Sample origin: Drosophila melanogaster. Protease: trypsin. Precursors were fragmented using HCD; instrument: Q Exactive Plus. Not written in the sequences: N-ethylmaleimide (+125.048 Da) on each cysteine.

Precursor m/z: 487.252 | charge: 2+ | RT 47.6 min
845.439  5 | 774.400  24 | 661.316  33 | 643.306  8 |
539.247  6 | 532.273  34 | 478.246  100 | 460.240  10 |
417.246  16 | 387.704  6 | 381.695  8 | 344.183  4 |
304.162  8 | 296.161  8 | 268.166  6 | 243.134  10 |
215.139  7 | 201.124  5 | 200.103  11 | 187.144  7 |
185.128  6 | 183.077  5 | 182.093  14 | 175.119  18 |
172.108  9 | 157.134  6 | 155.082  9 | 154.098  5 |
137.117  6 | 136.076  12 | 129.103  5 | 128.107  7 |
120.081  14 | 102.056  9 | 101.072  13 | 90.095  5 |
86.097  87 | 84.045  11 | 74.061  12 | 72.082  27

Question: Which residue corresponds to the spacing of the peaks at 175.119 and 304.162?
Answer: gap=129.043; residue=glutamate (E); residue mass=129.043

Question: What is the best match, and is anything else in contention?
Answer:
- QALEDLER (99%)

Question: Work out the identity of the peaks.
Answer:
y1	175.12
y2	304.16
y3	417.25
y4	532.27
y5	661.32
y6	774.40
y6++	387.70
y7	845.44
b2	200.10
y5-H2O	643.31
b2-H2O	182.09
b2-NH3	183.08
b3-NH3	296.16
b5-H2O	539.25
a1	101.07
a2	172.11
precursor-H2O++	478.25
int(AL-CO)	157.13
int(AL)	185.13
int(LE-CO)	215.14
int(LE)	243.13
imm. E-H2O	84.05
imm. L/I	86.10
imm. E	102.06